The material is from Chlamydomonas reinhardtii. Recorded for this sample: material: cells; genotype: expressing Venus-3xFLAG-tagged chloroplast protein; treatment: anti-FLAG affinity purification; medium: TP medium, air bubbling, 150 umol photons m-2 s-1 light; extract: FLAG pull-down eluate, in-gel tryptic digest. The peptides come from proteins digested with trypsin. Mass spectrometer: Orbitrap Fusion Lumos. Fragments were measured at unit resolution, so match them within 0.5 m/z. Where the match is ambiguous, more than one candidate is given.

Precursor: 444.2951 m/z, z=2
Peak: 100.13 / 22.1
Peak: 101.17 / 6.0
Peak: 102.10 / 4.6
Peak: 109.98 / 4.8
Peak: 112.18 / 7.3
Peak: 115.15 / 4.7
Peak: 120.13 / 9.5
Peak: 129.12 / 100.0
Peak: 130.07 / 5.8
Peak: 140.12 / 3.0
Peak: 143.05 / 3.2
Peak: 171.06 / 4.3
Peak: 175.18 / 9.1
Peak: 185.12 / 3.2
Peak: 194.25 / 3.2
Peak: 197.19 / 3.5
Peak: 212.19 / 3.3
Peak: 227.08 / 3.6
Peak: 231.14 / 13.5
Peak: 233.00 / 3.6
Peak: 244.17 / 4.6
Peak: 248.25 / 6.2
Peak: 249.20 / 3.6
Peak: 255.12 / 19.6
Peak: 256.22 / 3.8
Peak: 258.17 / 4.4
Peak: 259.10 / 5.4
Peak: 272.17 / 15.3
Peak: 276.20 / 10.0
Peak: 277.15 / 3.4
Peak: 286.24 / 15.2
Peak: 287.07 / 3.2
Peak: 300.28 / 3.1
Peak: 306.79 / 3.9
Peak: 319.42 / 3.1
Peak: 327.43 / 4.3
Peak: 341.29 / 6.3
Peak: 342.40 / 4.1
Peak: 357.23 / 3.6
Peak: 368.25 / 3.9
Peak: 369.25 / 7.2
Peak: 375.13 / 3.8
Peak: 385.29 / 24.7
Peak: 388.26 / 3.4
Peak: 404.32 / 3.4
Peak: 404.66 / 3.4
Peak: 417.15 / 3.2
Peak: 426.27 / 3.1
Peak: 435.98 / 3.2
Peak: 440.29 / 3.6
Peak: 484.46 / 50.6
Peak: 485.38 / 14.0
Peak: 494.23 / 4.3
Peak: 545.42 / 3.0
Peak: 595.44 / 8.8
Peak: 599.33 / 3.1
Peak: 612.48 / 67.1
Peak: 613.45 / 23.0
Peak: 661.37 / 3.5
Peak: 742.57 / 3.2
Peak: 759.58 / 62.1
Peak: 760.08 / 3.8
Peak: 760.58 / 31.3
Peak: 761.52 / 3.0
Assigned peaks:
- 175.18: y1
- 272.17: y2
- 385.29: y3
- 484.46: y4
- 612.48: y5
- 759.58: y6
- 276.20: b2
- 404.32: b3
- 255.12: y2-NH3
- 368.25: y3-NH3
- 595.44: y5-NH3
- 258.17: b2-H2O
- 259.10: b2-NH3
- 248.25: a2
- 120.13: imm(F)
- 613.45: y5 M+1
Best hit: KFKVIPR [99%]
Calculated monoisotopic mass: 886.5753 Da
Mass error: +0.4 ppm
Explained intensity: 47%
Cleavages seen: 6 of 6
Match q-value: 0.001
Protein: Uncharacterized protein (CHLRE_08g368500v5, A8J450)
Organism: Chlamydomonas reinhardtii
Order not shown by the fragments: none